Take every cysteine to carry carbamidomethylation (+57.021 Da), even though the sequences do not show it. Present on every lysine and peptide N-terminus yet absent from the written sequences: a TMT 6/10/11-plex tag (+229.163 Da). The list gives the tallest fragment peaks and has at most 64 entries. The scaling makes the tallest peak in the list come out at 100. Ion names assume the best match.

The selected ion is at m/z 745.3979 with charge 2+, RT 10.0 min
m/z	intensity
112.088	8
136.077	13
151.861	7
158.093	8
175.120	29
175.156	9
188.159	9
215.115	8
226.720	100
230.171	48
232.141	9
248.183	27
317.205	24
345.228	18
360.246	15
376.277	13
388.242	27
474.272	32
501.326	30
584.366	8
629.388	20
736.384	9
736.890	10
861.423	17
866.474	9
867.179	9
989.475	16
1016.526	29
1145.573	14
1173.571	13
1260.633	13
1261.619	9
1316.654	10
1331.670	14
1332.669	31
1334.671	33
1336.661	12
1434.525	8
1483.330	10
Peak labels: immonium R-NH3 112.088 | y1-NH3 158.093 | y1 175.120 | y2-NH3 215.115 | cleaved tag 230.171 | y2 232.141 | b1 317.205 | y3 345.228 | a2 360.246 | b2 388.242 | y4 474.272 | b3 501.326 | b4 629.388 | p-H2O^2 736.384 | p-NH3^2 736.890 | y8 861.423 | y9 989.475 | b8 1016.526 | b9 1145.573
Sequences that fit: {"SALQGTNDEIGR": "90%"}
Matched intensity: 51%
Cleavages seen: 8 of 11
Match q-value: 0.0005
Precursor neutral mass: 1488.781 Da
Specificity: one end was not made by the enzyme

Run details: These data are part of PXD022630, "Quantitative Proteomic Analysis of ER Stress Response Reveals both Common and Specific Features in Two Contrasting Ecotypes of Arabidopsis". The sample under study is from Arabidopsis thaliana. Conditions of this sample: material: whole seedlings. The protease here was trypsin. Spectra were recorded on Q Exactive using HCD fragmentation.